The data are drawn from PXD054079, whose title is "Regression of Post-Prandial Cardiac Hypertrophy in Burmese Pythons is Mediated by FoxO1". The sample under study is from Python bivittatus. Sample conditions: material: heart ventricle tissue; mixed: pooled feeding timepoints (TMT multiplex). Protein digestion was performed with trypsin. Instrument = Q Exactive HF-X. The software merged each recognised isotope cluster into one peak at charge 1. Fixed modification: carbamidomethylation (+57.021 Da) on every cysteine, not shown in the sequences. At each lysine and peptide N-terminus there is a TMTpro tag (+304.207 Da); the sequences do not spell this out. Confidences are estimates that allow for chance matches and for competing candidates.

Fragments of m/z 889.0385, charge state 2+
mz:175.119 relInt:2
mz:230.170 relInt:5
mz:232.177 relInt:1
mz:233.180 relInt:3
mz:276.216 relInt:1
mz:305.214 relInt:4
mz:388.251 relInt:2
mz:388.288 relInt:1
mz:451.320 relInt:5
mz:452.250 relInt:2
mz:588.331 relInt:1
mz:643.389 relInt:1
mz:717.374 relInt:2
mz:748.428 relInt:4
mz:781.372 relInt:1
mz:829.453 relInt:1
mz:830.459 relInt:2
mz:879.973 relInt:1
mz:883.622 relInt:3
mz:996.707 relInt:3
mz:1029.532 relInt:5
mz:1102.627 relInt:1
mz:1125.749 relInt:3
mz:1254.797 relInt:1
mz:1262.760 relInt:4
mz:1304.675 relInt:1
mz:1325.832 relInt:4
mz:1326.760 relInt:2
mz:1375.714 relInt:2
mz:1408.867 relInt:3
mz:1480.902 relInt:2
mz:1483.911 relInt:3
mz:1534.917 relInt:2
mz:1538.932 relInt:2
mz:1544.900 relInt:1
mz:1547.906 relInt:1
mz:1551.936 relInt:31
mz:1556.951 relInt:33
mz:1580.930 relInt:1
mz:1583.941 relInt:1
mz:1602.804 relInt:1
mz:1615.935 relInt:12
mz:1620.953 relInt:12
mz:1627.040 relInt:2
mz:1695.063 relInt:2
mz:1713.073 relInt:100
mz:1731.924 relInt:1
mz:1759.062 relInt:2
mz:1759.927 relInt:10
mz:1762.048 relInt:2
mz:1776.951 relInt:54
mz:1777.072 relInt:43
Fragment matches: 451.320 is y1+ +K | 883.622 is y2+ +K | 996.707 is y3+ +L | 1125.749 is y4+ +E | 1254.797 is y5+ +E | 1325.832 is y6+ +A | 452.250 is b1+ +M(ox) | 781.372 is b4+ +AEE | 1326.760 is b6+ +LK | 588.331 is b3-CH4SO+ | 717.374 is b4-CH4SO+ | 830.459 is b5-CH4SO+ | 1262.760 is b6-CH4SO+ | 1777.072 is precursor+ | 305.214 is whole tag
Proposed sequence: M(ox)AEELKK (prob. 90%)
Molecular formula: C60[13C]21H140N12[15N]6O22S
Calculated mass: 1776.0637 Da
Matched intensity: 20%
Bond coverage: 6 of 6
Specificity: one end was not made by the enzyme
Stretches of unproven order: none